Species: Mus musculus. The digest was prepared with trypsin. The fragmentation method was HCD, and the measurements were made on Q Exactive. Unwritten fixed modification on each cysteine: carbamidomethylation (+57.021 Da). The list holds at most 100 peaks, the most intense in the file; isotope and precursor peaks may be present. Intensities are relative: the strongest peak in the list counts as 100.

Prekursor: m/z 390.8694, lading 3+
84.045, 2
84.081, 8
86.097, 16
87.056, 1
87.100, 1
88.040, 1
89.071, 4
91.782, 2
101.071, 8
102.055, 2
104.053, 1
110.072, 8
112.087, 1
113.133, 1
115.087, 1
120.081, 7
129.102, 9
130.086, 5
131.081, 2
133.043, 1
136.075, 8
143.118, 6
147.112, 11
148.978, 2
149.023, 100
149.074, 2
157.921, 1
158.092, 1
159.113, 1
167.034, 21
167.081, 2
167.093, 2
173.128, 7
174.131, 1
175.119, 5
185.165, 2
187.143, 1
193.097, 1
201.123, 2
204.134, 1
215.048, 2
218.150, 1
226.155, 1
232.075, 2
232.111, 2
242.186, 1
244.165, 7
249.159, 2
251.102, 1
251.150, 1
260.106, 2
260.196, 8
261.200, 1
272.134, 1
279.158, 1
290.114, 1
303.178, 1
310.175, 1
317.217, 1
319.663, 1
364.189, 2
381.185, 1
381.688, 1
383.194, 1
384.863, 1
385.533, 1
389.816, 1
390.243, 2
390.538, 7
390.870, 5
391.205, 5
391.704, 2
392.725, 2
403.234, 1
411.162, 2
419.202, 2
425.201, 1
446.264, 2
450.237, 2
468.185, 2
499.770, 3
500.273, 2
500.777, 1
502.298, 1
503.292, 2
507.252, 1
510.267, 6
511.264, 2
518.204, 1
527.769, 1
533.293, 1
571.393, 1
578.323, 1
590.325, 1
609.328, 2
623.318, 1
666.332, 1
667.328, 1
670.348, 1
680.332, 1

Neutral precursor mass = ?
The calculation (m/z − 1.00728) × 3 returns 1169.586 Da.

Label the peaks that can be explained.
147.112 (y1), 260.196 (y2), 446.264 (y4), 533.293 (y5), 670.348 (y6), 319.663 (b6++), 129.102 (y1-H2O), 130.086 (y1-NH3), 242.186 (y2-H2O), 87.056 (a1), 384.863 (precursor-H2O+++), 390.870 (precursor+++), 84.081 (imm K-NH3), 86.097 (imm L/I), 88.040 (imm D), 104.053 (imm M), 110.072 (imm H), 87.100 (imm L/I isotope), 261.200 (y2 isotope), 391.205 (precursor+++ isotope)

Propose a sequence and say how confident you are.
NLMAAHSADLK (98%)

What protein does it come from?
Myelin transcription factor 1 (Myt1, Q8CFC2), residues 835 to 845.

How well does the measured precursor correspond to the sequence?
Calculation gives m/z 390.8694, hence an error of +0.1 ppm.

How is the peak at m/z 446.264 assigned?
The peak at m/z 446.264 is assigned to y4, which represents the last 4 residues (ADLK), charge 1+.